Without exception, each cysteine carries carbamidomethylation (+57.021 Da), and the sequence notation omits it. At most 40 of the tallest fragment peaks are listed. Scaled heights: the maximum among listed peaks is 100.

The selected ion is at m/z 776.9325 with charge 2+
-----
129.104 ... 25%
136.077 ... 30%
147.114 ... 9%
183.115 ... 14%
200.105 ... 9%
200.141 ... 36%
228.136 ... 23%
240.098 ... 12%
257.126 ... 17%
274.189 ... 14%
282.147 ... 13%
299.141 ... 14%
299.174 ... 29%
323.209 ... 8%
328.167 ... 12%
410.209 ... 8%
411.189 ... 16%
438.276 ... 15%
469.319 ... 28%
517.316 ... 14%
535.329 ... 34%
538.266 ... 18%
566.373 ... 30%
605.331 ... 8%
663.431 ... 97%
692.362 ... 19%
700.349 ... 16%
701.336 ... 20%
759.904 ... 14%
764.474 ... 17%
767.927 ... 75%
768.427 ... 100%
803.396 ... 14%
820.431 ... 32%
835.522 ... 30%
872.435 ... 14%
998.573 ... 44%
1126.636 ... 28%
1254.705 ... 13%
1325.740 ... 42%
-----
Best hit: QVAQQYATPPPPKK
Est. probability: 99%
Also possible: none in contention
Modifications: none; Formula: C71H113N19O20; Theoretical neutral mass: 1551.8409 Da; Precursor mass error: +6.1 ppm; Taxon: Homo sapiens; Residues the ladder does not order: Q1-V2, P11-K13
Ions assigned: {"768.43": "p-NH3^2", "663.43": "y6", "767.93": "p-H2O^2", "998.57": "y9", "1325.74": "y12", "200.14": "a2", "566.37": "y5", "136.08": "Imm-Y", "835.52": "y8", "299.17": "b3", "1126.64": "y10", "469.32": "y4", "129.10": "y1-H2O", "228.14": "b2", "701.34": "b6-NH3", "538.27": "b5-NH3", "764.47": "y7", "257.13": "int QQ", "700.35": "b6-H2O", "872.44": "b8-H2O", "517.32": "int PPPPK", "282.15": "b3-NH3", "1254.71": "y11", "328.17": "int AQQ", "147.11": "y1", "200.11": "int AQ", "410.21": "b4-NH3", "323.21": "int PPK"}

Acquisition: The analysed material came from Homo sapiens. Dissociation method: HCD.